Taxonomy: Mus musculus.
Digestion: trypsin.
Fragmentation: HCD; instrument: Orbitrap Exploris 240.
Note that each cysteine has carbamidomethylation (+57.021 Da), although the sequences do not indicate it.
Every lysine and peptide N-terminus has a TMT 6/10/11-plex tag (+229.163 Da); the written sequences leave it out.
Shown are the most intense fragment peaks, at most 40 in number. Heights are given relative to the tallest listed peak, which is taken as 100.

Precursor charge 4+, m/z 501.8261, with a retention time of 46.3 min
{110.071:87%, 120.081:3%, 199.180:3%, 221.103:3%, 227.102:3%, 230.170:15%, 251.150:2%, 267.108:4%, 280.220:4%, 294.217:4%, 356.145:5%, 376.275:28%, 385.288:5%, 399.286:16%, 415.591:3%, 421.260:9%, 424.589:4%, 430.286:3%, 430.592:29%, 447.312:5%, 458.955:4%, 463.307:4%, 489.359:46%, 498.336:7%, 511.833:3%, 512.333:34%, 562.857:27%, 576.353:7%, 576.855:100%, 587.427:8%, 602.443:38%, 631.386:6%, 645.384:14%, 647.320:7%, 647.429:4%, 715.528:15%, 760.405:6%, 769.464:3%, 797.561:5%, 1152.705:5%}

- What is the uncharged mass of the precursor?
  Applying (m/z − 1.00728) × 4 yields 2003.275 Da.

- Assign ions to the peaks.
  376.275 y1, 489.359 y2, 602.443 y3, 715.528 y4, 587.427 b1, 294.217 b1++, 797.561 b3, 399.286 b3++, 512.333 b5++, 1152.705 b6, 576.855 b6++, 645.384 b7++, 430.592 b7+++, 227.102 int PE, 251.150 int HL, 267.108 int EH, 356.145 int PEE, 110.071 Imm-H, 230.170 cleaved tag

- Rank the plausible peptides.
  KPIPEEHLILK (confidence 99%)

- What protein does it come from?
  Protein transport protein Sec31A (Sec31a, Q3UPL0), residues 1120 to 1130.

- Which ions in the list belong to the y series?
  y1, y2, y3 and y4.

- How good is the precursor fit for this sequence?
  We calculate m/z 501.8261, so the error is +0.1 ppm.